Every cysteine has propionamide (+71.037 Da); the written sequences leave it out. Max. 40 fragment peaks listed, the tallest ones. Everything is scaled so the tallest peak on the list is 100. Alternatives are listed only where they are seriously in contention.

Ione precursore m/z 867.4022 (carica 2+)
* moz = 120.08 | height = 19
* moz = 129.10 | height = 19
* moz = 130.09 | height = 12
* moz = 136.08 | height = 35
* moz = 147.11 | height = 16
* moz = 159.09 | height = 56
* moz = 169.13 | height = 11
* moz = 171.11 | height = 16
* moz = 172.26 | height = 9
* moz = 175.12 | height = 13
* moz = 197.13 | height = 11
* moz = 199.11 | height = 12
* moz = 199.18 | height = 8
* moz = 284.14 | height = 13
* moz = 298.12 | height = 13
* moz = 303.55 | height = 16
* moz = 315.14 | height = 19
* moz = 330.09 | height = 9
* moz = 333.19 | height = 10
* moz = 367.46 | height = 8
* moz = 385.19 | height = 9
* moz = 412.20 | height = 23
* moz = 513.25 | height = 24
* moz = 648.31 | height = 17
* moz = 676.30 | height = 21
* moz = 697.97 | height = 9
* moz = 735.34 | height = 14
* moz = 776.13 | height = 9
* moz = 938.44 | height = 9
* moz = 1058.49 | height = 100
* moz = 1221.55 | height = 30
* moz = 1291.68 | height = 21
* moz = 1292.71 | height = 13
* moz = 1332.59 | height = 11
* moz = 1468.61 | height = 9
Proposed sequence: TPWQYPPESEWWK
How sure: very high
Modifications: none
Precursor error: +0.7 ppm
Bonds covered: 8 of 12
Species: Bos taurus
Stretches of unproven order: T1-P2, P6-E8, E10-W11
What each peak is: y8 = 1058.49, imm. W = 159.09, imm. Y = 136.08, y9 = 1221.55, b4 = 513.25, internal PWQ = 412.20, b5 = 676.30, internal WQ = 315.14, y1-H2O = 129.10, y4 = 648.31, a2 = 171.11, y1 = 147.11, y5 = 735.34, internal PW = 284.14, y1-NH3 = 130.09, b2 = 199.11, y10-NH3 = 1332.59, y2 = 333.19, b3 = 385.19

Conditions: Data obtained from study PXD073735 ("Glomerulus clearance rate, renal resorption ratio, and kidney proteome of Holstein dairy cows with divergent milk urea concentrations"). Organism(s): Bos taurus. Proteolysis was carried out with trypsin. The mass spectrometer was Q Exactive HF.